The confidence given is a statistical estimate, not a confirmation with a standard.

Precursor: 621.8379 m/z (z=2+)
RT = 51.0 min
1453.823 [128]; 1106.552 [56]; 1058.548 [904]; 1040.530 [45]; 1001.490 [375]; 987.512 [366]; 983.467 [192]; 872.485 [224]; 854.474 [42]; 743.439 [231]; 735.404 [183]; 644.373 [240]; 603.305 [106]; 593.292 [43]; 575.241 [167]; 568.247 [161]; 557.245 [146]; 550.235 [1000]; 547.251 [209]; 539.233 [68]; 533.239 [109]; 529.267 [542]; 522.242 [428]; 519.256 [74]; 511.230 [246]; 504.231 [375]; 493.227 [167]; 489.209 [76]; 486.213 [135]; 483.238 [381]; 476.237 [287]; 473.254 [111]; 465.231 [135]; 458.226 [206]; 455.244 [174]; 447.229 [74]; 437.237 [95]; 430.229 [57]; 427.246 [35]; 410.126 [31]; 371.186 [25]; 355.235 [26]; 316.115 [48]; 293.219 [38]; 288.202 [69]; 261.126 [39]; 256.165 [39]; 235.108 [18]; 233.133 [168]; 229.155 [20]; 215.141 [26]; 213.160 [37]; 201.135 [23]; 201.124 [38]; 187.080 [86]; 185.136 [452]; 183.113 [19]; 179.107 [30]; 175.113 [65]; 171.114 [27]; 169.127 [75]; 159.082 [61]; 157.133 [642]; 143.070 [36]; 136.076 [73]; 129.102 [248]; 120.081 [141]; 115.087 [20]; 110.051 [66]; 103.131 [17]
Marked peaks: 1058.548 -> y_9; 157.133 -> a_2; 987.512 -> y_8; 644.373 -> y_5; 743.439 -> y_6; 872.485 -> y_7; 288.202 -> y_2; 316.115 -> internal ADE; 1040.530 -> y_9-H2O; 854.474 -> y_7-H2O; 256.165 -> b_3; 355.235 -> internal QIL; 371.186 -> b_4
What it could be:
* AIADEVDQILR 0.99
Mods: none | Calculated monoisotopic mass: 1241.6616 Da | Precursor error: -0.3 ppm | Bond coverage: 6 of 10 | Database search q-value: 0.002 | Precursor neutral mass: 1241.661 Da | Stretches of unproven order: A1-I2, D7-I9, L10-R11

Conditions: Protein cleavage by trypsin.